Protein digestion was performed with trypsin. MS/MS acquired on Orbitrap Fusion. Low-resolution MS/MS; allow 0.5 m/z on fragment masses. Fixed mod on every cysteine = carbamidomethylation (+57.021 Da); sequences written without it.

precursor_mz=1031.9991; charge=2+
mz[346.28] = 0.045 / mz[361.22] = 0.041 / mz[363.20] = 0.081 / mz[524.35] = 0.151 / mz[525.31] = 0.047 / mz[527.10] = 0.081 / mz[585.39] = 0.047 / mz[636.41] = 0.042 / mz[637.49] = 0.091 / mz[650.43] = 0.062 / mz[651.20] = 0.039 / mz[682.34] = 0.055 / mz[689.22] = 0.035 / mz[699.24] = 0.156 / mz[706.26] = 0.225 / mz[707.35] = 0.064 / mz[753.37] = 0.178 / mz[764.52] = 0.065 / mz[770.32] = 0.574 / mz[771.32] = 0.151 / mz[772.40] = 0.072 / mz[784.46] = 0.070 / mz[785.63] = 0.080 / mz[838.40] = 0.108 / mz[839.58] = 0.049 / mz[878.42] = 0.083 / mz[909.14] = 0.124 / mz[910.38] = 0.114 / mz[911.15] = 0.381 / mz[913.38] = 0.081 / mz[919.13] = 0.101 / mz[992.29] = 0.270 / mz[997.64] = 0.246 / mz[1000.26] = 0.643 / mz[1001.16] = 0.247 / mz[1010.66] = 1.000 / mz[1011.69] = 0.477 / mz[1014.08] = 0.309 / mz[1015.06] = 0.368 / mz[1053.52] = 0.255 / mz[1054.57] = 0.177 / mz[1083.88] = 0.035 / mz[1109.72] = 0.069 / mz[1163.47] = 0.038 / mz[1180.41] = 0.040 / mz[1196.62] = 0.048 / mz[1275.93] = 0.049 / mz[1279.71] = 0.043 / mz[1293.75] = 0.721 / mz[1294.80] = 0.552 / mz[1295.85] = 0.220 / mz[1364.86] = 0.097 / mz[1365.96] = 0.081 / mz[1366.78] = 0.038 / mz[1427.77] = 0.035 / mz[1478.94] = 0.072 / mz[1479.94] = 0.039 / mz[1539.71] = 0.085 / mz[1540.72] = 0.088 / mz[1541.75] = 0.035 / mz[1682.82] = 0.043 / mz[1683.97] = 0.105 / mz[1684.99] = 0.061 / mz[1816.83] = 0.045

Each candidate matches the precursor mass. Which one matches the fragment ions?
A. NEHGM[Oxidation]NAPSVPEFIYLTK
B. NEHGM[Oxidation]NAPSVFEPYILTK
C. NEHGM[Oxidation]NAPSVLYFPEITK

A fits best. b and y ions matched in the spectrum: 20 for A, 15 for B and 14 for C.

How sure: confident, 99%
Peak annotations:
| m/z | ion |
|---|---|
| 361.22 | y3 |
| 363.20 | b3-H2O |
| 524.35 | y4 |
| 525.31 | y4 iso1 |
| 585.39 | b5 |
| 637.49 | y5 |
| 682.34 | b6-NH3 |
| 699.24 | b6 |
| 753.37 | b7-NH3 |
| 770.32 | b7 |
| 771.32 | b7 iso1 |
| 784.46 | y6 |
| 913.38 | y7 |
| 1010.66 | y8 |
| 1011.69 | y8 iso1 |
| 1053.52 | b10 |
| 1054.57 | b10 iso1 |
| 1109.72 | y9 |
| 1196.62 | y10 |
| 1279.71 | b12 |
| 1293.75 | y11 |
| 1294.80 | y11 iso1 |
| 1364.86 | y12 |
| 1365.96 | y12 iso1 |
| 1478.94 | y13 |
| 1479.94 | y13 iso1 |
| 1539.71 | b14 |
| 1540.72 | b14 iso1 |
| 1682.82 | y15 |